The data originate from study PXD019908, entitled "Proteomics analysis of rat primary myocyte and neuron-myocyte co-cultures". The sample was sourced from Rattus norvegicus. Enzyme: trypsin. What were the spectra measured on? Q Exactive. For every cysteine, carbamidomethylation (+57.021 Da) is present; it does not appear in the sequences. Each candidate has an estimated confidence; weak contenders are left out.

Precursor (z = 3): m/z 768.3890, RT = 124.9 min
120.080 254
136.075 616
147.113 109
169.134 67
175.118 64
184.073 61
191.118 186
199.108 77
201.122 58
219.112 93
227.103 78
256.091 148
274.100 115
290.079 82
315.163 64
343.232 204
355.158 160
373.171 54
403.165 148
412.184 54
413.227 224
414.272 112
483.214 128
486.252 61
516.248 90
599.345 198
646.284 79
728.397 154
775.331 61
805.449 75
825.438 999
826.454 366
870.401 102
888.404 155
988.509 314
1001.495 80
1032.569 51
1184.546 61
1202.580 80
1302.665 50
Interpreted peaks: 136.075 imm Y, 147.113 y1+, 199.108 internal-PE-CO, 201.122 internal-TV, 227.103 internal-PE, 256.091 b3-H2O+, 274.100 b3+, 290.079 internal-CE, 315.163 internal-INS, 343.232 y3+, 355.158 b4-H2O+, 373.171 b4+, 403.165 internal-LCE, 412.184 internal-PEGQ, 413.227 y8++, 414.272 y4+, 486.252 b5+, 516.248 internal-LCEL, 599.345 y6+, 646.284 b6+, 728.397 y7+, 775.331 b7+, 825.438 y8+, 870.401 b8-H2O+, 888.404 b8+, 988.509 y9+, 1001.495 b9+, 1184.546 b11-H2O+, 1202.580 b11+, 1302.665 y12+
Best match: DGTVLCELINSLYPEGQAPVK
Estimated probability: 99%
Alternatives: none
Molecular formula: C101H163N25O34S
Explained intensity: 78%
Backbone bonds with an ion: 15 of 20
Taxon: Rattus norvegicus